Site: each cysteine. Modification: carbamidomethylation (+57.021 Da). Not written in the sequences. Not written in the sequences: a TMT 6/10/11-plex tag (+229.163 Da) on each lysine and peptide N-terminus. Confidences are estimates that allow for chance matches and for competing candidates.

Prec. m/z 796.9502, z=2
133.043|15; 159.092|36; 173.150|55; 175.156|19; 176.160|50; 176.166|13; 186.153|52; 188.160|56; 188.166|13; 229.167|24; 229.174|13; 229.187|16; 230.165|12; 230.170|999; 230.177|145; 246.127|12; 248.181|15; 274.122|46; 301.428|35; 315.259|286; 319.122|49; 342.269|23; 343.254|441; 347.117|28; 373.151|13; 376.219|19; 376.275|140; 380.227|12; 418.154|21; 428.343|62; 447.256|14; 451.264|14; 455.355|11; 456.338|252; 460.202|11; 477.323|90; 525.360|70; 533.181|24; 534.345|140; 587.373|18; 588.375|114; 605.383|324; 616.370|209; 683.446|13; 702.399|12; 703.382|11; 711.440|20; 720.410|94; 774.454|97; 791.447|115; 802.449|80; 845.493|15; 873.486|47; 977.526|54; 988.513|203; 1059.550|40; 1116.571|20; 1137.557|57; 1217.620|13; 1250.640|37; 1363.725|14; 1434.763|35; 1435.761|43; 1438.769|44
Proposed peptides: {"LLCWADAGTK": "99%"}
PTMs: only the fixed ones | Chemical formula: C66[13C]8H119N15[15N]2O19S | Error: +3.8 ppm | Matched intensity: 83% | Neutral mass: 1591.886 Da | Residues the ladder does not order: none
Interpreted peaks:
133.043|15 C(cam) immonium; 159.092|36 W immonium; 173.150|55 ?; 175.156|19 ?; 176.160|50 ?; 176.166|13 ?; 186.153|52 ?; 188.160|56 ?; 188.166|13 ?; 229.167|24 ?; 229.174|13 ?; 229.187|16 ?; 230.165|12 ?; 230.170|999 intact tag; 230.177|145 ?; 246.127|12 int. LC-CO; 248.181|15 ?; 274.122|46 int. LC; 301.428|35 ?; 315.259|286 a1; 319.122|49 int. CW-CO; 342.269|23 ?; 343.254|441 b1; 347.117|28 int. CW; 373.151|13 int. WAD; 376.219|19 ?; 376.275|140 y1; 380.227|12 ?; 418.154|21 int. CWA; 428.343|62 a2; 447.256|14 ?; 451.264|14 ?; 455.355|11 ?; 456.338|252 b2; 460.202|11 int. LCW; 477.323|90 y2; 525.360|70 ?; 533.181|24 int. CWAD; 534.345|140 y3; 587.373|18 y4-H2O; 588.375|114 a3; 605.383|324 y4; 616.370|209 b3; 683.446|13 ?; 702.399|12 y5-H2O; 703.382|11 y5-NH3; 711.440|20 ?; 720.410|94 y5; 774.454|97 a4; 791.447|115 y6; 802.449|80 b4; 845.493|15 a5; 873.486|47 b5; 977.526|54 y7; 988.513|203 b6; 1059.550|40 b7; 1116.571|20 b8; 1137.557|57 y8; 1217.620|13 b9; 1250.640|37 y9; 1363.725|14 ?; 1434.763|35 ?; 1435.761|43 ?; 1438.769|44 ?

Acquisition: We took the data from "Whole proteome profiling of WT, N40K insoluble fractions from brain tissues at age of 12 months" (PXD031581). Sample source (organism): Mus musculus. Proteins were digested with trypsin. Instrument = Q Exactive HF; fragmentation = HCD.